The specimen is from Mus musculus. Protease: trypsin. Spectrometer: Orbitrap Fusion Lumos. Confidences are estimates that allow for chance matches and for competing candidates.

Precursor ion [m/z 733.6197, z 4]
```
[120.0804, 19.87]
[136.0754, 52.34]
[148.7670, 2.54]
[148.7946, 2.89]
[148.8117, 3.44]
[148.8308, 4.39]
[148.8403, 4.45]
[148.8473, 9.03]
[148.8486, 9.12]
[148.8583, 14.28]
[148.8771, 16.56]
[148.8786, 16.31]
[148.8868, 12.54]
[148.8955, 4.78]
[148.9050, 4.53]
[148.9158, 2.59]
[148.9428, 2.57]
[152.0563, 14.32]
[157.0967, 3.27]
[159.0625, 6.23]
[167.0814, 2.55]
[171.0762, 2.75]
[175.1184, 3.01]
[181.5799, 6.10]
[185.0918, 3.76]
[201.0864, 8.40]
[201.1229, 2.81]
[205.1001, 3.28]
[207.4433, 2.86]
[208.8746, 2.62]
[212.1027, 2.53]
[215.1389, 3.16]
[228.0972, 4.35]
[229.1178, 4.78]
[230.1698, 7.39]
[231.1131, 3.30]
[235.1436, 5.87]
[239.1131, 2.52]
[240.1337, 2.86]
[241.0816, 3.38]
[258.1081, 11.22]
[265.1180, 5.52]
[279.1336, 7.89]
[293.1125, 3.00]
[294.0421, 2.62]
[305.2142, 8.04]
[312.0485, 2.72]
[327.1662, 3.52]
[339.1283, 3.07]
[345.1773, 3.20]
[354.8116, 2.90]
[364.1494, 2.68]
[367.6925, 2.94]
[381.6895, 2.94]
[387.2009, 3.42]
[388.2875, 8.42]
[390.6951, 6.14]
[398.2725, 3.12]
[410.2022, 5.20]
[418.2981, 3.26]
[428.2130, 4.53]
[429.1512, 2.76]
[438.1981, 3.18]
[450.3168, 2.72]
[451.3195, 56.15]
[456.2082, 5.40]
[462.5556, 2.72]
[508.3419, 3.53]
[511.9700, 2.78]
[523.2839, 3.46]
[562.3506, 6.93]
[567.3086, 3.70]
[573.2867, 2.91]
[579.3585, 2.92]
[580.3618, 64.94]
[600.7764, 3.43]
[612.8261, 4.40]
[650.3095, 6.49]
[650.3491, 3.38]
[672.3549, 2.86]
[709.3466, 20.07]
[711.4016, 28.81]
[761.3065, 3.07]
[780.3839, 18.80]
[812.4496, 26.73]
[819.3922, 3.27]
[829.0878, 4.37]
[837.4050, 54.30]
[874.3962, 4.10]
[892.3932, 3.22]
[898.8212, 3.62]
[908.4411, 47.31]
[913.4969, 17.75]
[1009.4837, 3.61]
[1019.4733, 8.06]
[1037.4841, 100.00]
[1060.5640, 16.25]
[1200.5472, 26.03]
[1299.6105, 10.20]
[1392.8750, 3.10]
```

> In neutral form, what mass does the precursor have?
Applying (m/z − 1.00728) × 4 yields 2930.450 Da.

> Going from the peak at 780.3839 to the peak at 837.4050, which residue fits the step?
The spacing of 57.0211 matches glycine (G), whose residue mass is 57.0215.

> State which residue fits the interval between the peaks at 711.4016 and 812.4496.
They sit 101.0480 apart, and that matches threonine (T) (residue mass 101.0477).

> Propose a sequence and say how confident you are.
{"[TMTpro]-W[Dioxidation]GEAGAEYVVESTGVFTTMEK[TMTpro]": "probable, 90%"}

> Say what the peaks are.
120.0804  imm(F)
136.0754  imm(Y)
157.0967  int. GV
201.0864  int. EA
201.1229  int. VE-CO
229.1178  int. VE
258.1081  int. GEA
265.1180  int. EY-CO
293.1125  int. EY
305.2142  cleaved tag
345.1773  int. STGV
364.1494  int. AEY
451.3195  y1
523.2839  b1
562.3506  y2-H2O
580.3618  y2
650.3491  y9-H2O^2
709.3466  b3
711.4016  y3
780.3839  b4
812.4496  y4
819.3922  b5-H2O
837.4050  b5
908.4411  b6
913.4969  y5
1009.4837  a7
1019.4733  b7-H2O
1037.4841  b7
1060.5640  y6
1200.5472  b8
1299.6105  b9

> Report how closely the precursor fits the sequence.
The calculated value is m/z 733.6199, and the resulting error is -0.3 ppm.